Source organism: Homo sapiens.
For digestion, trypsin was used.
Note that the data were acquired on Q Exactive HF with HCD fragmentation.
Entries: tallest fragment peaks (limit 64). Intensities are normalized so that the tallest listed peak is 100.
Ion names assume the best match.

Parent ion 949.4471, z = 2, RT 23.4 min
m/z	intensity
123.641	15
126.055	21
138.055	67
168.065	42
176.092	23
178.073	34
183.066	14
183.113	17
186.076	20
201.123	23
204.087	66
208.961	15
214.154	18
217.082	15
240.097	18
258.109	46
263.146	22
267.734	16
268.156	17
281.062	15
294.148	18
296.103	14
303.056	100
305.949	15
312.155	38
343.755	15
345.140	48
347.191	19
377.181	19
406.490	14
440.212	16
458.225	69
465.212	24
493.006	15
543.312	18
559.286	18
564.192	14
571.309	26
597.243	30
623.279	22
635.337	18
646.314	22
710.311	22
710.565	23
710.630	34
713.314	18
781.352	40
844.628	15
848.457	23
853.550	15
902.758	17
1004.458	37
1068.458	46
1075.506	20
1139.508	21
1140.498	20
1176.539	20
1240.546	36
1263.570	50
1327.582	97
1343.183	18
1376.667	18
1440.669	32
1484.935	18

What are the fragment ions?
294.148 -> y2, 465.212 -> y4, 623.279 -> y6, 710.311 -> y7, 781.352 -> y8, 1068.458 -> y11, 1139.508 -> y12, 1240.546 -> y13, 1327.582 -> y14, 1440.669 -> y15, 201.123 -> b2, 458.225 -> b4, 571.309 -> b5, 559.286 -> y6-64, 646.314 -> y7-64, 1004.458 -> y11-64, 1075.506 -> y12-64, 1376.667 -> y15-64, 183.113 -> b2-18, 312.155 -> b3-18, 440.212 -> b4-18, 543.312 -> a5, 345.140 -> internal-SEQ

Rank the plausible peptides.
LSEQISTAGTEASGTGNM(+15.99)K
How sure: confident

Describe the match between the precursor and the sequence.
The expected m/z is 949.4440, making the error +3.2 ppm.

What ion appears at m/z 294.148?
The peak at m/z 294.148 is the ion y2, which here means the last 2 residues (MK), charge 1+.